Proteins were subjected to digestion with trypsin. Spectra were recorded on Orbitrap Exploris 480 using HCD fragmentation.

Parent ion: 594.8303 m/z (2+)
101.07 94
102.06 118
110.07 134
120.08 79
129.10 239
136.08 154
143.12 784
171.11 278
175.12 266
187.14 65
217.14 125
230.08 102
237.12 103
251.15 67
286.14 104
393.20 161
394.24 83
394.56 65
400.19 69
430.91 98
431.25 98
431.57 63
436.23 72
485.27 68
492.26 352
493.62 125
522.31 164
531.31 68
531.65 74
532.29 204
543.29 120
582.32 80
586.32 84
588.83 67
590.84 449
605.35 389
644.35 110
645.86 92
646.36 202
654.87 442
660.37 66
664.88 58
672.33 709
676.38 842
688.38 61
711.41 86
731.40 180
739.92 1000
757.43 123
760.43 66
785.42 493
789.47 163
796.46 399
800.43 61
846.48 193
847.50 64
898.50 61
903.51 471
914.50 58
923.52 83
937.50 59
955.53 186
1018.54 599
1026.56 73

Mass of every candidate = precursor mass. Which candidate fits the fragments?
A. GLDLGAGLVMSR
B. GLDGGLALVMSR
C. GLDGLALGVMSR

B. Matched b and y ions per candidate: 9 for A, 13 for B and 9 for C.

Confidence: 99%
Fragment assignments: a2 at 143.12 | b2 at 171.11 | y1 at 175.12 | internal DGG at 230.08 | b3 at 286.14 | y3 at 393.20 | b5 at 400.19 | y4 at 492.26 | prec-NH3^2 at 586.32 | y5 at 605.35 | y6 at 676.38 | y7 at 789.47 | b9 at 796.46 | y8 at 846.48 | y9 at 903.51 | y10 at 1018.54
Further peaks fit a co-eluting peptide: VRDTAELLGIQHLLERPPYR/4 at m/z 594.84, with y4 at 532.29 | b5 at 543.29 | b6 at 672.33 | b7 at 785.42 | b8 at 898.50 | b9 at 955.53